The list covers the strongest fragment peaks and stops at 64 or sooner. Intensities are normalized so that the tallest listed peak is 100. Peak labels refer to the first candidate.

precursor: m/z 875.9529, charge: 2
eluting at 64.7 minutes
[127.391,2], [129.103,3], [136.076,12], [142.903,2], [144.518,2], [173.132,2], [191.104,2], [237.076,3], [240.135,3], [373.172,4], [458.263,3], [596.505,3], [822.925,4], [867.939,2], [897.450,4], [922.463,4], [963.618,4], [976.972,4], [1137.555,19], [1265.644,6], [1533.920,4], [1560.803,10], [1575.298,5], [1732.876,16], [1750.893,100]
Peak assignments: 191.104 = y2, 922.463 = y8, 1137.555 = y10, 1265.644 = y11, 373.172 = b4, 1560.803 = b14, 240.135 = b3-H2O, 1750.893 = p
Peptide matches:
#1 ASVDLKNTGREEFLTA	90%
Mods: none
Formula: C75H123N21O27
Calculated monoisotopic mass: 1749.8897 Da
Mass error: +0.9 ppm
Share of listed intensity explained: 66%
Cleavages seen: 5 of 15
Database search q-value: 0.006
Taxon: Homo sapiens
Order taken from the database: A1-D4, N7-T8, G9-L14, T15-A16

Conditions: Sample from Homo sapiens. Sample details: material: lung tumor tissue; clinical group: non-small cell lung carcinoma; extract: MHC class I immunoprecipitation (W6/32), eluted peptides. The analysis was done without digesting the sample with a protease. Which instrument? orbitrap.